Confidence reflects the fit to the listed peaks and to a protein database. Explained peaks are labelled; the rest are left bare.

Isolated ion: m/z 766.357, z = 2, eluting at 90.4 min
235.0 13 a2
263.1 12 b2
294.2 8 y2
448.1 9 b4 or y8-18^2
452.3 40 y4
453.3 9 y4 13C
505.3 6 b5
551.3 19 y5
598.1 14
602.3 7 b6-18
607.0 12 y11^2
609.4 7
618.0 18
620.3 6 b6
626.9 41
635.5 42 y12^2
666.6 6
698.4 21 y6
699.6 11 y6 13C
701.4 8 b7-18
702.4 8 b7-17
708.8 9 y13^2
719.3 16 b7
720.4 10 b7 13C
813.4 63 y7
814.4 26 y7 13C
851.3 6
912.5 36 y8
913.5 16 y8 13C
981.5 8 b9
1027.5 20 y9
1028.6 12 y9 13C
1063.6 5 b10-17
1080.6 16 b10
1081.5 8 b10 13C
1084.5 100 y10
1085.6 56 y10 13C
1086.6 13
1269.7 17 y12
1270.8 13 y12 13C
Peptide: DFGQGDVDFVSAFK
Est. probability: 0.99
Modified residues: none | Chemical formula: C70H98N16O23 | Calculated mass: 1530.6991 Da | Measured neutral mass: 1530.699 Da | Order not fixed by the main ion series: S11-A12, F13-K14

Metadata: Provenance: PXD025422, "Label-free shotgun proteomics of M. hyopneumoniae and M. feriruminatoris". The study covers Mesomycoplasma hyopneumoniae 232 and Mycoplasma feriruminatoris. Experimental condition: strain: 232; material: cells; medium: Hayflick medium without glucose with 0.5% sodium pyruvate; time: 48 h growth. Digestion protease: trypsin. Spectra were recorded on LTQ Orbitrap Velos using CID fragmentation. MS2 resolution: low (0.5 m/z tolerance).